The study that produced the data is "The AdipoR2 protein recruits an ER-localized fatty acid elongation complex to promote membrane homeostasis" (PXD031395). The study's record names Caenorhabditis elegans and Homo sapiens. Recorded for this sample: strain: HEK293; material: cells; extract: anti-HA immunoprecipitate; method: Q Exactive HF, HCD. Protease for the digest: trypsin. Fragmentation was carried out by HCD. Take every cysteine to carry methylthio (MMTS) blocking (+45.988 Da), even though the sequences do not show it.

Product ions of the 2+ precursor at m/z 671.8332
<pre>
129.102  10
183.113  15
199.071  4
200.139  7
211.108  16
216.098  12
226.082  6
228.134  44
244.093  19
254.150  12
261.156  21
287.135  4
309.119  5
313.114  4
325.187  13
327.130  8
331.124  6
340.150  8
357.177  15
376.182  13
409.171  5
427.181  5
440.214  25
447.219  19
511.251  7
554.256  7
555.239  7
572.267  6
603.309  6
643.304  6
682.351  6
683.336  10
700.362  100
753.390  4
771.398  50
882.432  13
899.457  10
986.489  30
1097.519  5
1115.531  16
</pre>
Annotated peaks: 129.102 is y1-H2O, 200.139 is a2, 211.108 is b2-NH3, 216.098 is SQ internal, 226.082 is NE-H2O internal, 228.134 is b2, 244.093 is NE internal, 254.150 is PK(+27.99) internal, 261.156 is y2, 287.135 is SQA internal, 313.114 is NES-H2O internal, 325.187 is APK(+27.99) internal, 331.124 is NES internal, 340.150 is b3-NH3, 357.177 is b3, 376.182 is y3, 427.181 is b4-NH3, 440.214 is b8-NH3^2, 447.219 is y4, 554.256 is b5-H2O, 555.239 is b5-NH3, 572.267 is b5, 603.309 is y5, 643.304 is b6, 682.351 is y6-H2O, 683.336 is y6-NH3, 700.362 is y6, 753.390 is y7-H2O, 771.398 is y7, 882.432 is y8-NH3, 899.457 is y8, 986.489 is y9, 1097.519 is y10-H2O, 1115.531 is y10
Likeliest peptide: LNESQAPK(+27.99)ADNK
Conf.: fairly confident, 90%
Theoretical neutral mass: 1341.6525 Da
Intensity explained: 92%
Cleavages seen: 9 of 11
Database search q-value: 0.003
Source protein: Immunoglobulin G-binding protein A (spa, P38507)
Location: 204-215
Taxon: Staphylococcus aureus
Precursor neutral mass: 1341.652 Da
Residues the ladder does not order: L1-N2, N11-K12